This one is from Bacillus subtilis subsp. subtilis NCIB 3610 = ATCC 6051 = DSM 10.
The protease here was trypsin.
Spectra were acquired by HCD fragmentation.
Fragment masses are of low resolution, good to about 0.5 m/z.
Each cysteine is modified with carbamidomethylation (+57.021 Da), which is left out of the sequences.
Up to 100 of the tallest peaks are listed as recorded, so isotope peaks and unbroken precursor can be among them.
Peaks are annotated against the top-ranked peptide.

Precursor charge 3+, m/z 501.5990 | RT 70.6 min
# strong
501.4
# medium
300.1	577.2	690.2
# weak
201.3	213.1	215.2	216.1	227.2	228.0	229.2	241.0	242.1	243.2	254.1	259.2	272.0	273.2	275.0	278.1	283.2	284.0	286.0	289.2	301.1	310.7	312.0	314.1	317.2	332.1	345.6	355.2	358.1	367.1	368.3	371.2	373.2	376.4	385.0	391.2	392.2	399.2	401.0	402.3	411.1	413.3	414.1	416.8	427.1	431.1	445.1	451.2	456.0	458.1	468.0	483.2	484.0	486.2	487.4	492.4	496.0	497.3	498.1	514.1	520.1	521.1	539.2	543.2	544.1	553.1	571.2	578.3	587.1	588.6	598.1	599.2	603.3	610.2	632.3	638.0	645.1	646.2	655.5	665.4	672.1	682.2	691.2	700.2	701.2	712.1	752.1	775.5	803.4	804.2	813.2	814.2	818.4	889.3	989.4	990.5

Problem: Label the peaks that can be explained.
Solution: 278.1 y2, 391.2 y3, 577.2 y5, 690.2 y6, 345.6 y6^2+, 803.4 y7, 989.4 y9, 272.0 b3, 401.0 b4, 514.1 b5, 571.2 b6, 700.2 b7, 813.2 b8, 553.1 b6-H2O, 682.2 b7-H2O, 483.2 b10-H2O^2+, 392.2 y3 M+1, 578.3 y5 M+1, 691.2 y6 M+1, 701.2 b7 M+1, 814.2 b8 M+1, 990.5 y9 M+1

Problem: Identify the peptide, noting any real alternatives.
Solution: {"DVGEIGEILGELMK": "high, 99%"}

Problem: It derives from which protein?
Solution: Uncharacterized protein YaaN (yaaN, P37535), residues 92 to 105.

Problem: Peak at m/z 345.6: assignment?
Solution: The ion at m/z 345.6 is y6^2+, corresponding to the last 6 residues (LGELMK), charge 2+.